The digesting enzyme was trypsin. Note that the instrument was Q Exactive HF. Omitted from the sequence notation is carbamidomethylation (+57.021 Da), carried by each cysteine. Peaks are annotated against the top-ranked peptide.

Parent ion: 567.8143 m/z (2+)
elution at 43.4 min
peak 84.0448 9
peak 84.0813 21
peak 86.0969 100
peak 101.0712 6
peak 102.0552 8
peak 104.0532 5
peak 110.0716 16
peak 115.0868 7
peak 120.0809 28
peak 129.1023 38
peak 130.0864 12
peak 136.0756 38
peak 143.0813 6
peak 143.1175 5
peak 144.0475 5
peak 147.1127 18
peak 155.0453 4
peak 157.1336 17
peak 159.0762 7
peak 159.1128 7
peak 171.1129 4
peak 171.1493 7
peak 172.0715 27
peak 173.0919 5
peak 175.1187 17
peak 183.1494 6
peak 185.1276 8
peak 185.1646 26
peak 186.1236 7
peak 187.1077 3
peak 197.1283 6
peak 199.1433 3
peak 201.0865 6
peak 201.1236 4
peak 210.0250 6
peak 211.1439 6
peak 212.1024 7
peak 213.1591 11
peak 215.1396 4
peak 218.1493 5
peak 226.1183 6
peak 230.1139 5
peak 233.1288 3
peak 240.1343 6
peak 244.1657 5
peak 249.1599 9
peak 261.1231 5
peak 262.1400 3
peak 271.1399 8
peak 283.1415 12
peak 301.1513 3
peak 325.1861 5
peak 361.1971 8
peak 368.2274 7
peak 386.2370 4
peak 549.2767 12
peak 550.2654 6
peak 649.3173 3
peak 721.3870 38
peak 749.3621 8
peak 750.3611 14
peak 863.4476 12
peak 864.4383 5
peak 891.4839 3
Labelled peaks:
86.0969  L/I immonium
721.3870  y(7)
129.1023  y(1)-H2O
120.0809  F immonium
84.0813  K-NH3 immonium
147.1127  y(1)
283.1415  b(4)-H2O
130.0864  y(1)-NH3
361.1971  y(7)^2
115.0868  a(2)
212.1024  int(ATG-H2O)
143.0813  b(2)
240.1343  int(PAA)
226.1183  b(3)-H2O
230.1139  int(ATG)
891.4839  y(9)
301.1513  b(4)
Leading candidate: AATGLPAATSFK
Confidence: 90%
Mods: none
Theoretical neutral mass: 1133.6081 Da
Bond coverage: 5 of 11
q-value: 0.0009
Order not fixed by the main ion series: P6-F11